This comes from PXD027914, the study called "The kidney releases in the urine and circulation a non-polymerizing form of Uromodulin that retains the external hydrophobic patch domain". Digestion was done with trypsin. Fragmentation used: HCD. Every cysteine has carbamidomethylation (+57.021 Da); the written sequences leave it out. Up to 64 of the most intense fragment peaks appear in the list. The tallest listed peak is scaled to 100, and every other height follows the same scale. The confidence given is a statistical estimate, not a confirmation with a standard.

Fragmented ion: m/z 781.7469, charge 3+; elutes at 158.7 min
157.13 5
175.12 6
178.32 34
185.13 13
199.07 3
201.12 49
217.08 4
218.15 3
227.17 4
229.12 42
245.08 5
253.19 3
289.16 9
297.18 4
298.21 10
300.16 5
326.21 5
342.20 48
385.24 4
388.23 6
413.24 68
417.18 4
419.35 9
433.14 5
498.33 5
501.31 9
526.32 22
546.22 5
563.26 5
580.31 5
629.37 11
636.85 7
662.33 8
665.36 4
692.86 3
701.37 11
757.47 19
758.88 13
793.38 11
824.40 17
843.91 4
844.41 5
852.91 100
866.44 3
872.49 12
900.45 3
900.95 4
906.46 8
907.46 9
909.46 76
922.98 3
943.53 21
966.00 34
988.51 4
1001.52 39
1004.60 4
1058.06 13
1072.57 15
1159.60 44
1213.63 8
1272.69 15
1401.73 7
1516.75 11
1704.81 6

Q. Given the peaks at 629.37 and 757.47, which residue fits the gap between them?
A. Gap: 128.10 | Match: lysine (K) | Residue mass: 128.09

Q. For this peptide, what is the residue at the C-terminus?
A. Arginine, written R.

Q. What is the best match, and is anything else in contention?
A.
1. DIIAILGMDELSEADKQLVNR (0.99)

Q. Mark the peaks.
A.
ion	m/z
y1 +R	175.12
y2 +N	289.16
y3 +V	388.23
y4 +L	501.31
y5 +Q	629.37
y6 +K	757.47
y7 +D	872.49
y8 +A	943.53
y9 +E	1072.57
y10 +S	1159.60
y10(2+)	580.31
y11 +L	1272.69
y11(2+)	636.85
y12 +E	1401.73
y12(2+)	701.37
y13 +D	1516.75
y13(2+)	758.88
y14(2+) +M	824.40
y15 +G	1704.81
y15(2+)	852.91
y16(2+) +L	909.46
y17(2+) +I	966.00
y18(2+) +A	1001.52
y19(2+) +I	1058.06
b2 +DI	229.12
b3 +I	342.20
b4 +A	413.24
b5 +I	526.32
y15-H2O(2+)	843.91
y15-NH3(2+)	844.41
y16-H2O(2+)	900.45
y16-NH3(2+)	900.95
a2	201.12
a4	385.24
a5	498.33
internal IA-CO	157.13
internal IA	185.13
internal SE-H2O	199.07
internal SE	217.08
internal II	227.17
internal DE	245.08
internal IIA	298.21
internal LGMD	417.18
internal GMDE	433.14
Probable co-eluting peptide: ASSLDM(ox)VVAGTSEAVLMVESEAK/3 at m/z 780.72, with y2 218.15, y5 563.26, y6 662.33, y7 793.38, y8 906.46